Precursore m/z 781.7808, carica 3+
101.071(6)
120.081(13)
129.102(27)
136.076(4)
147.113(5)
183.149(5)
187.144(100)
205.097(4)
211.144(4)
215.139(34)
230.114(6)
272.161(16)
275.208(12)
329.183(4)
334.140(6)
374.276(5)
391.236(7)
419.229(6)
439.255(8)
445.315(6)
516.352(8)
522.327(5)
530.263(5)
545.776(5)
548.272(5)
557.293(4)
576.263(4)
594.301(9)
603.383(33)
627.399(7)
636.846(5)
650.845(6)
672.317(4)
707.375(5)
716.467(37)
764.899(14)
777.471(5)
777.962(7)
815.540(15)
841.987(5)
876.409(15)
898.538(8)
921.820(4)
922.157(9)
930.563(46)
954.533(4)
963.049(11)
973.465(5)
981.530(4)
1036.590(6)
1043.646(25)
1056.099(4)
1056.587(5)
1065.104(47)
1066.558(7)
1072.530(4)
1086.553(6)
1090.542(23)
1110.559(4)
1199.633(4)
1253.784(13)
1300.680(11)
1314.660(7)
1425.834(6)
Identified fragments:
- y1+ +K, 147.113
- y2+ +K, 275.208
- y3+ +V, 374.276
- y4+ +A, 445.315
- y5+ +A, 516.352
- y6+ +S, 603.383
- y7+ +L, 716.467
- y8+ +V, 815.540
- y9+ +D, 930.563
- y10+ +L, 1043.646
- y10++, 522.327
- y12+ +PL, 1253.784
- y12++, 627.399
- y14+ +GD, 1425.834
- y15++ +K, 777.471
- y16++ +E, 841.987
- y17++ +L, 898.538
- y18++ +E, 963.049
- y19++ +F, 1036.590
- y20++ +G, 1065.104
- b2+ +TL, 215.139
- b3+ +G, 272.161
- b4+ +F, 419.229
- b5+ +E, 548.272
- b10+, 1090.542
- b10++, 545.776
- b11++ +P, 594.301
- b12+ +L, 1300.680
- b12++, 650.845
- b14++ +LD, 764.899
- y1-H2O+, 129.102
- y18-NH3++, 954.533
- y20-H2O++, 1056.099
- y20-NH3++, 1056.587
- b5-H2O+, 530.263
- b10-H2O+, 1072.530
- a2+, 187.144
- a4+, 391.236
- int. PL-CO, 183.149
- int. GF, 205.097
- int. PL, 211.144
- int. SAA, 230.114
- int. SAAV, 329.183
- int. GFE, 334.140
- int. DPLL, 439.255
- imm. F, 120.081
Best candidate: TLGFELEKGDPLLDVLSAAVKK, 99%
Elemental formula: C107H179N25O33 | Calculated monoisotopic mass: 2342.3097 Da | Matched intensity: 86% | Bonds covered: 19 of 21 | Protein match: Citramalate synthase (Amuc_2039, B2UP78) | Precursor neutral mass: 2342.321 Da | Stretches of unproven order: T1-L2, G9-D10

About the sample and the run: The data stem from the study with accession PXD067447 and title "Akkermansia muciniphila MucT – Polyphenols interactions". The sample derives from Akkermansia muciniphila ATCC BAA-835. Recorded for this sample: strain: MucT (ATCC BAA-835); material: cells; medium: basal medium; treatment: vehicle control; time: 21 h. The proteins had been digested by trypsin. Tandem mass spectra were obtained on Orbitrap Exploris 480 by means of HCD fragmentation.